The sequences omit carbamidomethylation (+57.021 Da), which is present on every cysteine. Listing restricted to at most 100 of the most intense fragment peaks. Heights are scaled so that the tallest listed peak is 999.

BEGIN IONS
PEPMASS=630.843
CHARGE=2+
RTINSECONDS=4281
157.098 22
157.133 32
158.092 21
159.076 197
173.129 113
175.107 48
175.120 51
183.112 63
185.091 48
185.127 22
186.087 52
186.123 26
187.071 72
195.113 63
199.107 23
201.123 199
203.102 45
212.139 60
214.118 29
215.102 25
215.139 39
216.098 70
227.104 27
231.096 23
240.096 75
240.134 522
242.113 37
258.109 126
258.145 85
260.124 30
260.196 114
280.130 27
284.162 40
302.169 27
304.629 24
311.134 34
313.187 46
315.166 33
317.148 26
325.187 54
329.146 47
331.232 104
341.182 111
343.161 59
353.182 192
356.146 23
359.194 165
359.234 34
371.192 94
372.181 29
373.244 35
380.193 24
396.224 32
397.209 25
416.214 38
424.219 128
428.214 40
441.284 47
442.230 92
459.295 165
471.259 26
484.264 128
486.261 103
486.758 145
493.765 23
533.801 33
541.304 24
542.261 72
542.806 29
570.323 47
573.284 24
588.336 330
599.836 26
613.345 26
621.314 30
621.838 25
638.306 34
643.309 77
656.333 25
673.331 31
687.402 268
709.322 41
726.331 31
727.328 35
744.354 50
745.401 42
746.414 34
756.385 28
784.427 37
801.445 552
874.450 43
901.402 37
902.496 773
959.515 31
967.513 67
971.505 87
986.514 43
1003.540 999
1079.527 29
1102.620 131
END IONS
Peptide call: GTVTTNVEQAIK (99%)
Modifications: none
Formula: C53H93N15O20
Matched intensity: 70%
Protein: Large ribosomal subunit protein uL1 (rplA, O67759)
Protein positions: 147-158
Protein's organism: Aquifex aeolicus
Measured neutral mass: 1259.671 Da
Specificity: one end was not made by the enzyme
Peak labels:
y9+ 1003.54
y8+ 902.50
y7+ 801.45
b3-H2O+ 240.13
y5+ 588.34
y6+ 687.40
int. TV 201.12
b2+ 159.08
b4+ 359.19
y4+ 459.30
y10+ 1102.62
int. EQ 258.11
y2+ 260.20
int. TV-CO 173.13
b4-H2O+ 341.18
y3+ 331.23
b5-H2O+ 442.23
b3+ 258.15
int. EQ-H2O 240.10
int. TN 216.10
int. TV-H2O 183.11
int. NVE 343.16
int. TT-CO 175.11
int. TT-H2O 185.09
y4-H2O+ 441.28
y5-H2O+ 570.32
int. EQA 329.15
int. QAI 313.19
int. TT 203.10
y9-NH3+ 986.51
int. TVT-H2O 284.16
int. VEQA 428.21
int. VTTN 416.21
y7-NH3+ 784.43
int. EQA-H2O 311.13
int. TNV 315.17
int. AI-CO 157.13
int. NV 214.12
y10-H2O++ 542.81
int. TVT 302.17
int. NV-CO 186.12
int. TTN 317.15
precursor-H2O++ 621.84
b7-NH3+ 656.33
y9-NH3++ 493.77
int. AI 185.13

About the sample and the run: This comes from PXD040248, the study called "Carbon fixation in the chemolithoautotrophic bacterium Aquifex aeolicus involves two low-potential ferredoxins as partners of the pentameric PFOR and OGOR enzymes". Taxon: Aquifex aeolicus. Conditions of this sample: strain: VF5; material: cells; medium: SME mineral medium with thiosulfate under H2/CO2; time: late exponential phase; extract: total protein extract (5% SDS), S-Trap digestion. Protease: trypsin. These are HCD spectra acquired on Q Exactive.